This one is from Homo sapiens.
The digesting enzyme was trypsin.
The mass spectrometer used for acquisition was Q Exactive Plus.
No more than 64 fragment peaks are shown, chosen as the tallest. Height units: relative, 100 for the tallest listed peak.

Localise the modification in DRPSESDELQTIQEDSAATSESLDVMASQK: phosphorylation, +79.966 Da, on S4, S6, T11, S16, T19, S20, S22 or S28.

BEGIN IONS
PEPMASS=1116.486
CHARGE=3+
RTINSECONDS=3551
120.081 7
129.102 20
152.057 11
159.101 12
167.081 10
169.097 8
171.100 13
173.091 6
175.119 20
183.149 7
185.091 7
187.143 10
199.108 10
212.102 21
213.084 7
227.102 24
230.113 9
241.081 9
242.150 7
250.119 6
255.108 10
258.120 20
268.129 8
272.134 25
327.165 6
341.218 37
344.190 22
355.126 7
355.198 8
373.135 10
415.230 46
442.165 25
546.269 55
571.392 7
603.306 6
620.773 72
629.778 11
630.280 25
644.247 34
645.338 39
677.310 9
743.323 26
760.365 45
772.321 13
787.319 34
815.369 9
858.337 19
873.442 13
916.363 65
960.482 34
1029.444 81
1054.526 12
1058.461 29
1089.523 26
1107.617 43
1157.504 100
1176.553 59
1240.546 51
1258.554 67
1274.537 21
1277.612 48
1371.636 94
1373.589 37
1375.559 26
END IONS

A fit to y3 at 442.165, y5 at 644.247 and y6 at 743.323 is obtained with S28 and not with S22. The assignment to S28 agrees with y5 at 644.247, y6 at 743.323 and y9 at 1058.461, while the assignment to S20 does not. The modification must be on S28, not on T19, to fit y5 at 644.247, y6 at 743.323 and y9 at 1058.461. The site is S28, and the peptide is written DRPSESDELQTIQEDSAATSESLDVMAS[Phospho]QK.

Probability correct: 0.99
Interpreted peaks:
- 442.165: y3
- 644.247: y5
- 743.323: y6
- 858.337: y7
- 1058.461: y9
- 1274.537: y11
- 1375.559: y12
- 272.134: b2
- 787.319: b7
- 916.363: b8
- 1029.444: b9
- 1157.504: b10
- 1258.554: b11
- 629.778: b11++
- 1371.636: b12
- 129.102: y1-H2O
- 344.190: y3-H3PO4
- 415.230: y4-H3PO4
- 546.269: y5-H3PO4
- 645.338: y6-H3PO4
- 760.365: y7-H3PO4
- 873.442: y8-H3PO4
- 960.482: y9-H3PO4
- 1089.523: y10-H3PO4
- 1176.553: y11-H3PO4
- 1277.612: y12-H3PO4
- 1373.589: y25-NH3++
- 255.108: b2-NH3
- 1240.546: b11-H2O
- 620.773: b11-H2O++
- 677.310: b12-H2O++
- 167.081: PS-H2O internal
- 173.091: AT internal
- 185.091: PS internal
- 212.102: QT-H2O internal
- 230.113: QT internal
- 242.150: LQ internal
- 355.126: QED-H2O internal
- 373.135: QED internal